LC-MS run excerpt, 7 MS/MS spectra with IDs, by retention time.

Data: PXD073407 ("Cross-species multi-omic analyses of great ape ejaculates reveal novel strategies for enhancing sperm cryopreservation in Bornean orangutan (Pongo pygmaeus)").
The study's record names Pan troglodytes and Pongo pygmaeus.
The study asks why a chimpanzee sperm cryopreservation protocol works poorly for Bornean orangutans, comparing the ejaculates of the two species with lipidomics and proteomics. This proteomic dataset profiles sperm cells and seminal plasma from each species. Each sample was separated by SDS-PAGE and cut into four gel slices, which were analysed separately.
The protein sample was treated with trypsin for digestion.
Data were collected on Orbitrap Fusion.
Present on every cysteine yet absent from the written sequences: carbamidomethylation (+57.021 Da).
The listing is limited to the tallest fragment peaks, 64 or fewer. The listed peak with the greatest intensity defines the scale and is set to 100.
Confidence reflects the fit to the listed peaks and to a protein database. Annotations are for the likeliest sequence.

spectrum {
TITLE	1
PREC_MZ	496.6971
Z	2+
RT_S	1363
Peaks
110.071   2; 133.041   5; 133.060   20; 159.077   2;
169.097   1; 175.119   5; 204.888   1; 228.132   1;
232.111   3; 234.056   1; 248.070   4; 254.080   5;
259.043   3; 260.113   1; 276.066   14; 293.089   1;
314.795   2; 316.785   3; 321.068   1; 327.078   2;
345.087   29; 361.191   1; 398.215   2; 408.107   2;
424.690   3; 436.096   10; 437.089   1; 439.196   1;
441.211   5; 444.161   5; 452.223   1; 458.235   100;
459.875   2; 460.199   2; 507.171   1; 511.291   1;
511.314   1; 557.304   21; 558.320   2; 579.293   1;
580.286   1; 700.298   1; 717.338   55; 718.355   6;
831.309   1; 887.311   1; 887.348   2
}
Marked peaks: 175.119 [y1], 458.235 [y4], 557.304 [y5], 717.338 [y6], 276.066 [b2], 436.096 [b3], 441.211 [y4-NH3], 700.298 [y6-NH3], 248.070 [a2], 408.107 [a3], 169.097 [internal-PA], 321.068 [internal-CC]
Possible identities:
- DCCVPADR [very strong, 98%]
Chemical formula: C37H61N13O15S2; Monoisotopic mass: 991.3852 Da

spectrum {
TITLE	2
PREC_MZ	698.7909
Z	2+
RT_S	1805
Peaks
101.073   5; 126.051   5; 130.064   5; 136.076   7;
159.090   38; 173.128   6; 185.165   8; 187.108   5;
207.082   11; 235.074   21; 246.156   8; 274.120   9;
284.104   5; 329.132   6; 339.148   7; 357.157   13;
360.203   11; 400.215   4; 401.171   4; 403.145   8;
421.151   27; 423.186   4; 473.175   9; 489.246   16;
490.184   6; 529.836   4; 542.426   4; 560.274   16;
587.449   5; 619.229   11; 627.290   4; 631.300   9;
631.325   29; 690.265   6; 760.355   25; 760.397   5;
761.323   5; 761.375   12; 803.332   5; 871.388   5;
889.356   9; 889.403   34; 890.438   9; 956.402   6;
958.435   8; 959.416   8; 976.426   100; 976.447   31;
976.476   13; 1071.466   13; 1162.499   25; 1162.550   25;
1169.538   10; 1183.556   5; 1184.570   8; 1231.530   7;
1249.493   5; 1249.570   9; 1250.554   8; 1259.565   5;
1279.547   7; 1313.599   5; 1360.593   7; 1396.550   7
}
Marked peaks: 246.156 [y2], 360.203 [y3], 489.246 [y4], 560.274 [y5], 631.325 [y6], 760.355 [y7], 889.403 [y8], 976.426 [y9], 1162.499 [y10], 235.074 [b2], 421.151 [b3], 871.388 [y8-H2O], 958.435 [y9-H2O], 959.416 [y9-NH3], 1231.530 [y11-H2O], 357.157 [b3-CH4SO], 403.145 [b3-H2O], 490.184 [b4-H2O], 619.229 [b5-H2O], 207.082 [a2], 274.120 [internal-SW], 159.090 [immonium W]
Possible identities:
- M(+15.99)SWSEEAAENAR [very strong, 99%]
Chemical formula: C56H85N17O23S; Monoisotopic mass: 1395.5725 Da

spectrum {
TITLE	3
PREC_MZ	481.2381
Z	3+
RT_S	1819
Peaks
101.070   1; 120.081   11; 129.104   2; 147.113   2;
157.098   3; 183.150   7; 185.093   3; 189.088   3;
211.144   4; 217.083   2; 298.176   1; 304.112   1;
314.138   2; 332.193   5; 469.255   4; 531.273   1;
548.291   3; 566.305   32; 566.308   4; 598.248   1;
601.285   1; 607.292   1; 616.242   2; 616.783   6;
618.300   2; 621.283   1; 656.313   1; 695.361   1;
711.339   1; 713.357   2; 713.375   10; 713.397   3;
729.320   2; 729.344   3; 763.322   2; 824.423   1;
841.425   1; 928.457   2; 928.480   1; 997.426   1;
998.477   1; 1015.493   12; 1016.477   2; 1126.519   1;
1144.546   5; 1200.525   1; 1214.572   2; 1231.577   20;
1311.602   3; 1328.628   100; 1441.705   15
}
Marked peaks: 147.113 [y1], 332.193 [y3], 469.255 [y4], 566.305 [y5], 713.375 [y6], 841.425 [y7], 928.457 [y8], 1015.493 [y9], 1144.546 [y10], 1231.577 [y11], 1328.628 [y12], 211.144 [b2], 298.176 [b3], 601.285 [b6], 729.344 [b7], 129.104 [y1-H2O], 998.477 [y9-NH3], 1126.519 [y10-H2O], 607.292 [y11-H2O^2], 1311.602 [y12-NH3], 656.313 [y12-NH3^2], 711.339 [b7-H2O], 183.150 [a2], 1441.705 [precursor], 157.098 [internal-PS-CO], 185.093 [internal-PS], 189.088 [internal-SE-CO], 217.083 [internal-SE], 304.112 [internal-SES], 314.138 [internal-PSE], 101.070 [immonium Q], 120.081 [immonium F]
Possible identities:
- LPSESSQFPHGQK [very strong, 99%]
Chemical formula: C63H96N18O21; Monoisotopic mass: 1440.6997 Da

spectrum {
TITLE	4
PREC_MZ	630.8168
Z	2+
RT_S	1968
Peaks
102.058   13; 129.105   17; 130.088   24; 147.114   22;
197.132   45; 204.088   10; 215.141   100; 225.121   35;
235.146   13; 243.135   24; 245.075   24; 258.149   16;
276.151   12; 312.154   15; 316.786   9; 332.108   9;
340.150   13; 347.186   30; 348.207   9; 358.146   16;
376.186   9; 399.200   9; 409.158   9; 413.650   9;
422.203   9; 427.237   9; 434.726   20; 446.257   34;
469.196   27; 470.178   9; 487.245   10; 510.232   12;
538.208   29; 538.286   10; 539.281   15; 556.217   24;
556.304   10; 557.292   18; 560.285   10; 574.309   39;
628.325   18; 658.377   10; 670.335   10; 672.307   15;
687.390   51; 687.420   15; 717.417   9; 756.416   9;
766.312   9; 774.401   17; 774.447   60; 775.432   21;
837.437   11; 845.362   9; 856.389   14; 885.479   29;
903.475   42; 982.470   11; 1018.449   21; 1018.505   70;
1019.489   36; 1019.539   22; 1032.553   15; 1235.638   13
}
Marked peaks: 147.114 [y1], 276.151 [y2], 347.186 [y3], 446.257 [y4], 574.309 [y5], 774.447 [y7], 903.475 [y8], 1018.505 [y9], 243.135 [b2], 130.088 [y1-NH3], 258.149 [y2-H2O], 556.304 [y5-H2O], 557.292 [y5-NH3], 756.416 [y7-H2O], 885.479 [y8-H2O], 225.121 [b2-H2O], 340.150 [b3-H2O], 469.196 [b4-H2O], 556.217 [b5-H2O], 215.141 [a2], 245.075 [internal-DE], 332.108 [internal-DES]
Possible identities:
- ELDESLQVAEK [very strong, 99%]
Chemical formula: C53H89N13O22; Monoisotopic mass: 1259.6245 Da

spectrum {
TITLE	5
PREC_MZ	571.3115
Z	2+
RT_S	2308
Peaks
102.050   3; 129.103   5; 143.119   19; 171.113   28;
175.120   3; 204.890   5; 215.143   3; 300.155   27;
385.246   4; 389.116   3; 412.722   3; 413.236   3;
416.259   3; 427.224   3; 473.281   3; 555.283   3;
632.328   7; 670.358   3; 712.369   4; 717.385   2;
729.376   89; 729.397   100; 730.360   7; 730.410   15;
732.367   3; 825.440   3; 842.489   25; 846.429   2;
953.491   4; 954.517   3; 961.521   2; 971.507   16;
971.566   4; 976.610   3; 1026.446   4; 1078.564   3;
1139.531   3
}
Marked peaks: 175.120 [y1], 416.259 [y3], 632.328 [y5], 729.397 [y6], 842.489 [y7], 971.507 [y8], 171.113 [b2], 300.155 [b3], 413.236 [b4], 712.369 [y6-NH3], 825.440 [y7-NH3], 953.491 [y8-H2O], 143.119 [a2], 385.246 [a4]
Possible identities:
- GLELPSEIQR [very strong, 99%]
Chemical formula: C49H84N14O17; Monoisotopic mass: 1140.6139 Da

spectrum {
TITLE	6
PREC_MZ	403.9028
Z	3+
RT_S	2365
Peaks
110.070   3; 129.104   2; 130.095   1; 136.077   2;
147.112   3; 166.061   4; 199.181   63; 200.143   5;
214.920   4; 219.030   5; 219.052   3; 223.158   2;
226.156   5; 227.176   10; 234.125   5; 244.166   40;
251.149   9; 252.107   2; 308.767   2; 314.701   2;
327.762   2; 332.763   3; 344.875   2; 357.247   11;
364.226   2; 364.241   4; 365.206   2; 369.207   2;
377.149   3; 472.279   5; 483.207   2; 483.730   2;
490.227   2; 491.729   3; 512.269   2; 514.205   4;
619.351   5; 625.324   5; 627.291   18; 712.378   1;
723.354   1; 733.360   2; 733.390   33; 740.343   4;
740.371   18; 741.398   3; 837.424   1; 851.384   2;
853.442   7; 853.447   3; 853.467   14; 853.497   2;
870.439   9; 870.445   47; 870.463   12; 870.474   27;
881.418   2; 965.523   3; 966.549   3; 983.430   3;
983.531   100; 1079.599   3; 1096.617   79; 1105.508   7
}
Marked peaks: 147.112 [y1], 244.166 [y2], 357.247 [y3], 472.279 [y4], 619.351 [y5], 733.390 [y6], 870.445 [y7], 983.531 [y8], 1096.617 [y9], 227.176 [b2], 853.447 [b7], 966.549 [b8], 129.104 [y1-H2O], 226.156 [y2-H2O], 965.523 [y8-H2O], 1079.599 [y9-NH3], 199.181 [a2], 251.149 [internal-IH], 252.107 [internal-HN], 377.149 [internal-NFD], 490.227 [internal-NFDI], 514.205 [internal-HNFD], 110.070 [immonium H]
Possible identities:
- IIIHNFDIPK [very strong, 99%]
Chemical formula: C58H92N14O14; Monoisotopic mass: 1208.6917 Da

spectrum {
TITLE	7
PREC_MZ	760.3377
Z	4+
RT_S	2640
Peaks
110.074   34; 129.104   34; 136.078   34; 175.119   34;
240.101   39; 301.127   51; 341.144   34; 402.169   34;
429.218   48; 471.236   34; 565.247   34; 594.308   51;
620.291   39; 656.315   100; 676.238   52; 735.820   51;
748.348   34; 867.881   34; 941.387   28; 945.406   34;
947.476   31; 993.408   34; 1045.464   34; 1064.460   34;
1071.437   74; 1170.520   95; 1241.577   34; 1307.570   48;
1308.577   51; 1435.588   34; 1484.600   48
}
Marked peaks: 175.119 [y1], 656.315 [y5], 1071.437 [y9], 1170.520 [y10], 1307.570 [y11], 735.820 [y12^2], 867.881 [y14^2], 1241.577 [y21^2], 240.101 [b2], 341.144 [b3], 1045.464 [b10-H2O], 301.127 [internal-YH], 136.078 [immonium Y], 1308.577 [y11 iso1]
Possible identities:
- (-17.03)-QQTESKGSFSIQYTYHVDANDHDQTR [strong, 90%]
Chemical formula: C129H188N38O48; Monoisotopic mass: 3037.3438 Da